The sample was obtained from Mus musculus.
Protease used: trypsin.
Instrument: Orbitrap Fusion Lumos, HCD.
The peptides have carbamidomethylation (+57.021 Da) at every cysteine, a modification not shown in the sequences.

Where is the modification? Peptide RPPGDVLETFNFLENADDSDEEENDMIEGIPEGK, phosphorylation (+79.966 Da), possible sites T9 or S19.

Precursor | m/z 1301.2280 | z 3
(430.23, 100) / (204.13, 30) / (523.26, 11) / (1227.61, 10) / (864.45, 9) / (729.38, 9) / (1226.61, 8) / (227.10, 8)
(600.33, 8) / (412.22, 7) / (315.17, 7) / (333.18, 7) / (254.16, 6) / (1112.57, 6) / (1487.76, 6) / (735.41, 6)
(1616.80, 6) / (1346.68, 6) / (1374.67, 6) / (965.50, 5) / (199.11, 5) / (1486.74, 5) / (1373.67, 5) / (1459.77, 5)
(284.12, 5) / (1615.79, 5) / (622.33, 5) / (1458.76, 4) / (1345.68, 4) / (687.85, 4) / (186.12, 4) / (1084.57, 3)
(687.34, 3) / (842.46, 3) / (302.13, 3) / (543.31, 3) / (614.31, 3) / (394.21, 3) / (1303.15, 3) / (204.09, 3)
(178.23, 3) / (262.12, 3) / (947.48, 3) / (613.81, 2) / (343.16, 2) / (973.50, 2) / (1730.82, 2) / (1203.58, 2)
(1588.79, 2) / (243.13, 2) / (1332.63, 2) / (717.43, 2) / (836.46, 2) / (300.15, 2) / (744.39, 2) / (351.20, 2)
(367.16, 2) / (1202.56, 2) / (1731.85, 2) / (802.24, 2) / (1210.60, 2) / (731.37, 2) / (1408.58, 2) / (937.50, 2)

The fragment evidence, b9 at 965.50, b10 at 1112.57 and b11 at 1226.61, agrees with S19 but not with T9. RPPGDVLETFNFLENADDS(ph)DEEENDMIEGIPEGK, modified at S19.

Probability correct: 0.99
What each peak is: {"204.13": "y2", "333.18": "y3", "430.23": "y4", "543.31": "y5", "600.33": "y6", "729.38": "y7", "842.46": "y8", "973.50": "y9", "1202.56": "y11", "254.16": "b2", "523.26": "b5", "622.33": "b6", "735.41": "b7", "864.45": "b8", "965.50": "b9", "1112.57": "b10", "1226.61": "b11", "613.81": "b11++", "1373.67": "b12", "687.34": "b12++", "1486.74": "b13", "1615.79": "b14", "186.12": "y2-H2O", "315.17": "y3-H2O", "412.22": "y4-H2O", "947.48": "b9-H2O", "836.46": "a8", "1084.57": "a10", "1345.68": "a12", "199.11": "internal PE-CO", "227.10": "internal PE", "243.13": "internal LE", "262.12": "internal FN", "284.12": "internal PEG", "300.15": "internal IEG", "367.16": "internal PPGD", "614.31": "b11++ 13C", "687.85": "b12++ 13C", "1227.61": "b11 13C", "1346.68": "a12 13C", "1374.67": "b12 13C", "1616.80": "b14 13C"}